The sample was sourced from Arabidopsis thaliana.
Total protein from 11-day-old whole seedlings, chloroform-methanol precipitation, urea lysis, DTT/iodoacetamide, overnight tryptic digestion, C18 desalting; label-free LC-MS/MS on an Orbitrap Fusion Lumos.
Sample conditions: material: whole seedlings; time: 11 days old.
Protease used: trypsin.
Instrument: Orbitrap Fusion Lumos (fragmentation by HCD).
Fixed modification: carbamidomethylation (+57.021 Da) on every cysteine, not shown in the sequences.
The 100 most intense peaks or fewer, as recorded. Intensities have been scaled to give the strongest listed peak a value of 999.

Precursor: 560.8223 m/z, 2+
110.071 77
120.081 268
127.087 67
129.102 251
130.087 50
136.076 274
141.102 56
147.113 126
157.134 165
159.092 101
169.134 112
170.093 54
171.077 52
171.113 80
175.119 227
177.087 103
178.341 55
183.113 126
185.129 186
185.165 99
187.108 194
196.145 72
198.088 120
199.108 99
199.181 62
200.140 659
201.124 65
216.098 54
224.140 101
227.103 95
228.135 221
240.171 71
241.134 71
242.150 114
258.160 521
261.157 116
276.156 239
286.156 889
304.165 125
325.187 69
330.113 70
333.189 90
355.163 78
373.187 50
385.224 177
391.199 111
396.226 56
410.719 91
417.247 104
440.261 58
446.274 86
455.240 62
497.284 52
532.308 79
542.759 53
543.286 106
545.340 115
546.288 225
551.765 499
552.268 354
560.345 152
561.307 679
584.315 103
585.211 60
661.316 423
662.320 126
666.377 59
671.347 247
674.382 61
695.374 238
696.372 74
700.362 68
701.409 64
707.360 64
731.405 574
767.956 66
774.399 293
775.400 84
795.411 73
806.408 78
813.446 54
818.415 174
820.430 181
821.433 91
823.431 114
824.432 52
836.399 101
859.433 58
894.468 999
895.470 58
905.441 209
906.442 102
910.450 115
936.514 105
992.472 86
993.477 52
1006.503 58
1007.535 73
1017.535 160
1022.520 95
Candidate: LALQYSLANK
Reliability: 0.90
Lower-ranked matches: none found
Modified residues: none
Chemical formula: C51H85N13O15
Precursor error: +1.1 ppm
Share of listed intensity explained: 12%
Bonds covered: 6 of 9
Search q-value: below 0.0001
Order not fixed by the main ion series: L1-A2, S6-A8
Peak assignments:
m/z 129.102: y1-18
m/z 130.087: y1-17
m/z 136.076: immonium Y
m/z 147.113: y1
m/z 157.134: a2
m/z 185.129: b2
m/z 261.157: y2
m/z 532.308: y5
m/z 695.374: y6
m/z 696.372: y6 M+1
m/z 806.408: y7-17
m/z 823.431: y7
m/z 824.432: y7 M+1
m/z 936.514: y8
Apparently also in the isolation window: NLYGEVIGTR [z=2] - y1 175.119, b2 228.135, y3 333.189, b3 391.199, y4 446.274, y5 545.340, y6 674.382, y7 731.405, y8 894.468